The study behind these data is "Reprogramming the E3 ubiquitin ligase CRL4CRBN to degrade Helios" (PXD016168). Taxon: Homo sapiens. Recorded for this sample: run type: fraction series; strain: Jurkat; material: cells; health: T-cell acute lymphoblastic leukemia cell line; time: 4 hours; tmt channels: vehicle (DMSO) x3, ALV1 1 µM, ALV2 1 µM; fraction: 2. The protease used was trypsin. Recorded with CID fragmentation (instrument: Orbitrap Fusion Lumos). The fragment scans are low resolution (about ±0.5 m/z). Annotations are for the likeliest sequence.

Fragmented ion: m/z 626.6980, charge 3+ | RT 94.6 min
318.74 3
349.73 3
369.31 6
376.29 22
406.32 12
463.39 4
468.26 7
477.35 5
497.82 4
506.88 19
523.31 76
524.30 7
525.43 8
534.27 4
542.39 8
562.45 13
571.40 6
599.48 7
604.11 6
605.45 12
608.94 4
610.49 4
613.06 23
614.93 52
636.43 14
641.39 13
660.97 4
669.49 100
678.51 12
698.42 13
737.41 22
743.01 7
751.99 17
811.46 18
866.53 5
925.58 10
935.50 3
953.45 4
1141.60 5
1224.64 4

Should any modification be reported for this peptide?
Yes, report a TMT 6/10/11-plex tag on the N-terminus, oxidation on M13 and a TMT 6/10/11-plex tag on K14.

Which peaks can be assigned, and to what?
{"y(3)++": 318.74, "b(6)++": 349.73, "y(4)++": 369.31, "y(1)": 376.29, "b(7)++": 406.32, "b(8)++": 463.39, "y(6)++": 477.35, "b(9)-H2O++": 497.82, "b(9)++": 506.88, "y(2)": 523.31, "y(7)-H2O++": 525.43, "y(7)++": 534.27, "b(4)": 542.39, "b(10)-H2O++": 562.45, "b(10)++": 571.40, "y(9)-H2O++": 610.49, "b(11)-H2O++": 613.06, "y(3)": 636.43, "b(5)": 641.39, "b(12)++": 678.51, "b(6)": 698.42, "y(4)": 737.41, "b(13)-H2O++": 743.01, "b(13)++": 751.99, "b(7)": 811.46, "y(5)": 866.53, "b(8)": 925.58, "y(6)-H2O": 935.50, "y(6)": 953.45, "b(10)": 1141.60, "b(11)-H2O": 1224.64}

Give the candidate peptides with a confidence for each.
(+229.16)-AAAVVGINSETIM(+15.99)K(+229.16) - almost certain

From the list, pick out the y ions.
y1, y2, y3, y4, y5, y6 and y7.

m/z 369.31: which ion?
At m/z 369.31: y(4)++, corresponding to the last 4 residues (TIMK), charge 2+.

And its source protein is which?
Bifunctional methylenetetrahydrofolate dehydrogenase/cyclohydrolase, mitochondrial (MTHFD2, P13995), residues 91 to 104.

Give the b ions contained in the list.
b4, b5, b6, b7, b8, b9, b10, b12 and b13.